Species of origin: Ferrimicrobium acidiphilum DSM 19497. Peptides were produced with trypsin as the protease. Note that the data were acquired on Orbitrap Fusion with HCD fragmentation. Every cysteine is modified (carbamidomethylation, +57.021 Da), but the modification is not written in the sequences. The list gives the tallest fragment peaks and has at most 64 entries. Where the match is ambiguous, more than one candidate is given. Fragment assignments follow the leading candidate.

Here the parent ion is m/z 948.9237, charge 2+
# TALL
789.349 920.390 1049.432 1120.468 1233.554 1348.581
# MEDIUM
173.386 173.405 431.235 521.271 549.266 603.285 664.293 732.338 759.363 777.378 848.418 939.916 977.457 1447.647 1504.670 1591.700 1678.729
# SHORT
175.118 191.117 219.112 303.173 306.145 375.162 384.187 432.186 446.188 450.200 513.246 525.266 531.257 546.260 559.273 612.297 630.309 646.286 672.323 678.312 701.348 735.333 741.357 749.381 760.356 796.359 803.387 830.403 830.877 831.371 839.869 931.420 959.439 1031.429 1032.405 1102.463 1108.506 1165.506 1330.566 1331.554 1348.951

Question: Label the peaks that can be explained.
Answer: y1 (175.118), a2 (191.117), b2 (219.112), b3 (306.145), b4-H2O (375.162), y3 (431.235), b5-H2O (432.186), b5 (450.200), a6 (521.271), b6-H2O (531.257), y4 (546.260), b6 (549.266), y5 (603.285), b7-H2O (646.286), b7 (664.293), a8 (749.381), b8-H2O (759.363), b8 (777.378), y7 (789.349), y15 2+ (796.359), b9-H2O (830.403), y16 2+ (839.869), b9 (848.418), y8 (920.390), p-H2O 2+ (939.916), b10-H2O (959.439), b10 (977.457), y9-H2O (1031.429), y9-NH3 (1032.405), y9 (1049.432), y10-H2O (1102.463), b11 (1108.506), y10 (1120.468), y11 (1233.554), y12-H2O (1330.566), y12-NH3 (1331.554), y12 (1348.581), y13 (1447.647), y14 (1504.670), y15 (1591.700), y16 (1678.729)

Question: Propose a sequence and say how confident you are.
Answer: AFSSGVDLAEMGEGDQQR, probability 0.99

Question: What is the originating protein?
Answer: Putative enoyl-CoA hydratase echA8 (echA83, A0A0D8FVV3), residues 61 to 78.

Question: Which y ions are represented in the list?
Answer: y1, y3, y4, y5, y7, y8, y9, y10, y11, y12, y13, y14, y15 and y16.

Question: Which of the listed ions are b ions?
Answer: b2, b3, b5, b6, b7, b8, b9, b10 and b11.